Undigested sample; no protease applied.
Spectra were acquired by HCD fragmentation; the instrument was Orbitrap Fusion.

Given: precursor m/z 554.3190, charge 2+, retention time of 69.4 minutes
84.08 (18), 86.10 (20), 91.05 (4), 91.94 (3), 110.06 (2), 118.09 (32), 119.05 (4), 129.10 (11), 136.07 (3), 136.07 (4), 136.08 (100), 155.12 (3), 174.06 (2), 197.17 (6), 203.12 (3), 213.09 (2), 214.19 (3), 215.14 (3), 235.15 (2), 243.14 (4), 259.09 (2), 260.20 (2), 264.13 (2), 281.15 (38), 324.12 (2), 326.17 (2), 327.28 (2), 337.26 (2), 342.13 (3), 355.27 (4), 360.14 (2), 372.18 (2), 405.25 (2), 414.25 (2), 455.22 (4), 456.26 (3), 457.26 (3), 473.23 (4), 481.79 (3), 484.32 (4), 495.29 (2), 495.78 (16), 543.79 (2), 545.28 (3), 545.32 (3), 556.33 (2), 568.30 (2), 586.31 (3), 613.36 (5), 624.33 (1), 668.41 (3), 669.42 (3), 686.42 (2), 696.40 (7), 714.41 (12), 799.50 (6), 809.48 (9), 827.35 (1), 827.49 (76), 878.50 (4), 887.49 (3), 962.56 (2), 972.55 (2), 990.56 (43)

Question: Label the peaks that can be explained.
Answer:
| m/z | ion |
|---|---|
| 118.09 | y1 |
| 281.15 | y2 |
| 495.29 | y4 |
| 624.33 | y5 |
| 355.27 | b3 |
| 484.32 | b4 |
| 613.36 | b5 |
| 714.41 | b6 |
| 827.49 | b7 |
| 414.25 | b7++ |
| 990.56 | b8 |
| 495.78 | b8++ |
| 337.26 | b3-H2O |
| 696.40 | b6-H2O |
| 809.48 | b7-H2O |
| 405.25 | b7-H2O++ |
| 972.55 | b8-H2O |
| 214.19 | a2 |
| 327.28 | a3 |
| 799.50 | a7 |
| 962.56 | a8 |
| 545.32 | parent-H2O++ |
| 215.14 | internal-TL |
| 243.14 | internal-LE |
| 259.09 | internal-EE |
| 342.13 | internal-EET-H2O |
| 360.14 | internal-EET |
| 372.18 | internal-LEE |
| 473.23 | internal-LEET |
| 84.08 | Imm-K-NH3 |
| 86.10 | Imm-L/I |
| 136.08 | Imm-Y |

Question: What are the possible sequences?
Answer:
1. KILEETLYV	99%

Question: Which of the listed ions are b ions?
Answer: b3, b4, b5, b6, b7 and b8.

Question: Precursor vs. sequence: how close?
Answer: Computed m/z 554.3184, giving +1.0 ppm error.

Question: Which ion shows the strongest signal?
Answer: Peak m/z 136.08 -> Imm-Y: the immonium ion of tyrosine.

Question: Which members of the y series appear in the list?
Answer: y1, y2, y4 and y5.